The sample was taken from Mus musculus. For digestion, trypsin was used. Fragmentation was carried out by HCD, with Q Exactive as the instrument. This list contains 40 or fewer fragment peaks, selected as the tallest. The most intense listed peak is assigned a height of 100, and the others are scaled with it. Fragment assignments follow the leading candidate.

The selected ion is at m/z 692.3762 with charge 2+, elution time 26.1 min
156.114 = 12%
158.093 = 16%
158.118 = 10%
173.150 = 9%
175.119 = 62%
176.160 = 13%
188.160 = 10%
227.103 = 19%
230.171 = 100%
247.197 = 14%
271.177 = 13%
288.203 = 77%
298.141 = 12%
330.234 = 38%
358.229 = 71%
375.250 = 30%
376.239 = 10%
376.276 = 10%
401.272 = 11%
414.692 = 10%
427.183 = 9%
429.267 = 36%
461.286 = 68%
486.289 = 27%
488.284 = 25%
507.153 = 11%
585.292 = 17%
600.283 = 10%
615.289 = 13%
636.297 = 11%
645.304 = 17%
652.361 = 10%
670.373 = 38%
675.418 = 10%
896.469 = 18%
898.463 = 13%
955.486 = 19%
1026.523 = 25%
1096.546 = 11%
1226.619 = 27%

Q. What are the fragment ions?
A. 158.093: y1-NH3, 175.119: y1, 227.103: int PE, 230.171: cleaved tag, 271.177: y2-NH3, 288.203: y2, 298.141: int PEA, 330.234: a1, 358.229: b1, 401.272: a2, 427.183: int PEAE, 429.267: b2, 486.289: b3, 488.284: y4, 652.361: b5-H2O, 670.373: b5, 896.469: b7, 898.463: y8, 955.486: y9, 1026.523: y10, 1096.546: b9

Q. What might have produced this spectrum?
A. [TMT6plex]-QAGPSPEAELR
Assignment confidence: 99%
Alternatives: none found

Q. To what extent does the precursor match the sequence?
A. The error is +1.6 ppm relative to the theoretical m/z of 692.3751.

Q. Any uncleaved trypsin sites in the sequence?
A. Missed cleavages: none.

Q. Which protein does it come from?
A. Ribosome biogenesis regulatory protein homolog (Rrs1, Q9CYH6), residues 52 to 62.

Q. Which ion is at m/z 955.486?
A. m/z 955.486 corresponds to y9, i.e. the last 9 residues (GPSPEAELR), charge 1+.